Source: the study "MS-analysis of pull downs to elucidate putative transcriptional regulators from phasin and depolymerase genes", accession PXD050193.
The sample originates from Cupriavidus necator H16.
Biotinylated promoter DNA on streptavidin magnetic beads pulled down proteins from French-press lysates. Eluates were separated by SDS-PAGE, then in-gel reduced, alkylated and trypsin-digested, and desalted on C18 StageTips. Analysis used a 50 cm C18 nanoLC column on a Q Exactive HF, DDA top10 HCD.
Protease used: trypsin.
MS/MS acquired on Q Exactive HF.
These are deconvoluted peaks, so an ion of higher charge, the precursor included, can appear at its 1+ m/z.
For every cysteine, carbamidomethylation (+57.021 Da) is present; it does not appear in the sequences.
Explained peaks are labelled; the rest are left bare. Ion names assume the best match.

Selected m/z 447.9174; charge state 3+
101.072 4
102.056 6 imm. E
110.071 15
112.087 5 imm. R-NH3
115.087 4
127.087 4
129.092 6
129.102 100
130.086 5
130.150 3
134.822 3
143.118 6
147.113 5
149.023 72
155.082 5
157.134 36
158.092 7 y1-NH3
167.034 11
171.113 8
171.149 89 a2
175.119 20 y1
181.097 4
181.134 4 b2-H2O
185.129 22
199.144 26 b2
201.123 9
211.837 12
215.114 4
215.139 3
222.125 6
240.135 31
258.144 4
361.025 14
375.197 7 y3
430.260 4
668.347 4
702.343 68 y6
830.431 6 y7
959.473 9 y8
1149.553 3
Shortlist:
1) VVALEKPTEAER (near certain)
PTMs: none; Theoretical neutral mass: 1340.7300 Da; Explained intensity: 38%; Backbone bonds with an ion: 6 of 11; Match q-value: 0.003; Source protein: ADP/GDP-polyphosphate phosphotransferase (ppk2, Q0KCB8); Taxon: Cupriavidus necator; Neutral mass: 1340.730 Da